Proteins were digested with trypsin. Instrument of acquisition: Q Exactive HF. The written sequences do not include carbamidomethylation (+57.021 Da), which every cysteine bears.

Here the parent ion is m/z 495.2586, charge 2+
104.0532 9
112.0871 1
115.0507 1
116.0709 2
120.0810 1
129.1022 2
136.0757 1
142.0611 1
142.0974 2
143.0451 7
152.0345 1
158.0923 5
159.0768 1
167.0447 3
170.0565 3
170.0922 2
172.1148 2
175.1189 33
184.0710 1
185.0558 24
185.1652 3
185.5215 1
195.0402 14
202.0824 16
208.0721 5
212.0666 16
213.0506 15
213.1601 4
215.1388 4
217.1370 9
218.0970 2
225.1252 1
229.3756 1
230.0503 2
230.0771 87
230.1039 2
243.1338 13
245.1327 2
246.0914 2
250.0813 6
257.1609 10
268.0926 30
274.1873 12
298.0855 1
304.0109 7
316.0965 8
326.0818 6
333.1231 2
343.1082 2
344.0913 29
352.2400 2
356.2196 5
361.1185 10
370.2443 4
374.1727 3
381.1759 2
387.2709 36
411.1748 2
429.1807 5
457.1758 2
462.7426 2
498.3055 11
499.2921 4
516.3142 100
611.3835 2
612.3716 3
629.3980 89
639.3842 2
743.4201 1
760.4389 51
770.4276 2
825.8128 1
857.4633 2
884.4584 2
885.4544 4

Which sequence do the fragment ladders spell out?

The precursor sits at m/z 495.2586 with charge 2+, so the neutral mass is 988.503 Da.

y series | from C-terminus | start H2O + H+ (19.018):
y1 175.1189: +156.1011 = R
y2 274.1873: +99.0684 = V
y3 387.2709: +113.0836 = L/I
y4 516.3142: +129.0433 = E
y5 629.3980: +113.0838 = L/I
y6 760.4389: +131.0409 = M
Going from the last y ion to the whole peptide (MH+): 229.07 = maybe D + N; order not shown

Reading from the N-terminal end, the b series starts at a proton (1.007):
b2 230.0771: +229.0698 = maybe D + N; order not shown
b3 361.1185: +131.0414 = M

These steps get as far as {229.0698}MLELVR, leaving the gaps open. Leu and Ile weigh the same, so both are written L.

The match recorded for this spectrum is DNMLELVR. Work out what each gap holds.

229.0698: DN, 229.070 by calculation
Peptide mass: 988.501 Da (calculated).

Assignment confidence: 99%
Assigned peaks: 175.1189 = y1 | 274.1873 = y2 | 387.2709 = y3 | 516.3142 = y4 | 629.3980 = y5 | 760.4389 = y6 | 230.0771 = b2 | 361.1185 = b3 | 158.0923 = y1-NH3 | 257.1609 = y2-NH3 | 370.2443 = y3-NH3 | 498.3055 = y4-H2O | 499.2921 = y4-NH3 | 611.3835 = y5-H2O | 612.3716 = y5-NH3 | 212.0666 = b2-H2O | 213.0506 = b2-NH3 | 343.1082 = b3-H2O | 344.0913 = b3-NH3 | 457.1758 = b4-NH3 | 202.0824 = a2 | 333.1231 = a3 | 185.1652 = int(LV-CO) | 213.1601 = int(LV) | 215.1388 = int(LE-CO) | 217.1370 = int(ML-CO) | 218.0970 = int(NM-CO) | 225.1252 = int(LE-H2O) | 243.1338 = int(LE) | 245.1327 = int(ML) | 246.0914 = int(NM) | 356.2196 = int(LEL) | 374.1727 = int(MLE) | 104.0532 = M immonium | 112.0871 = R-NH3 immonium